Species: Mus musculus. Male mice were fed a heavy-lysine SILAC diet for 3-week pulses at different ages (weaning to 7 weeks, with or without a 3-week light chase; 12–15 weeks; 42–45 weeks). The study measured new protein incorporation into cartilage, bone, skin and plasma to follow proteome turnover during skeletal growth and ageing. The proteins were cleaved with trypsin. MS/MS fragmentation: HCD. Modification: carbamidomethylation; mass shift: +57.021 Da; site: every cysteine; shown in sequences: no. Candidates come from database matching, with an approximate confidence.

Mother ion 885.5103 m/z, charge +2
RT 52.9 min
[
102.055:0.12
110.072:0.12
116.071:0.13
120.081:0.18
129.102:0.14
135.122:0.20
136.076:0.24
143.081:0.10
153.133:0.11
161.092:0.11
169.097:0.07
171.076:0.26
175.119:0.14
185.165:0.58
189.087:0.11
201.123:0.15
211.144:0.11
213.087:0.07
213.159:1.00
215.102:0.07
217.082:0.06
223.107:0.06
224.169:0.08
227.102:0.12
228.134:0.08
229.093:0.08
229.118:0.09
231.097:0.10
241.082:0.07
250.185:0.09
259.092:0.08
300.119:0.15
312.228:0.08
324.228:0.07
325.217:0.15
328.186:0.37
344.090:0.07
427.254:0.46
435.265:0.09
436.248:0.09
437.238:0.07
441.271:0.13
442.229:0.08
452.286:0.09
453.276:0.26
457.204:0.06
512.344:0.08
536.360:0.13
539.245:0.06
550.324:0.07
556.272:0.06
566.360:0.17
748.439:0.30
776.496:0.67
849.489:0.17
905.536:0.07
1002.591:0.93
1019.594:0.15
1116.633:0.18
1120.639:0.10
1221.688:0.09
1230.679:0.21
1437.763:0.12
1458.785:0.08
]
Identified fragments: 153.133 y1, 224.169 y2, 325.217 y3, 453.276 y4, 566.360 y5, 776.496 y7, 905.536 y8, 1002.591 y9, 1116.633 y10, 1230.679 y11, 1458.785 y13, 213.159 b2, 312.228 b3, 427.254 b4, 135.122 y1-H2O, 435.265 y4-H2O, 436.248 y4-NH3, 185.165 a2, 201.123 int DI-CO, 211.144 int PL, 215.102 int VD, 227.102 int PE, 228.134 int IN, 229.093 int NN, 229.118 int DI, 324.228 int PLI, 328.186 int LVD, 437.238 int PEPL, 441.271 int LVDI, 442.229 int VDIN, 452.286 int PLIQ, 457.204 int DINN, 550.324 int PEPLI, 102.055 immonium E
Candidate: VLVDINNPEPLIQTAK(+6.02), 99%
Monoisotopic mass: 1769.0030 Da
Cleavages seen: 13 of 15
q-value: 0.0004
From protein: T-complex protein 1 subunit epsilon (Cct5, P80316)
Residues: 155-170
Taxon: Mus musculus
Precursor neutral mass: 1769.006 Da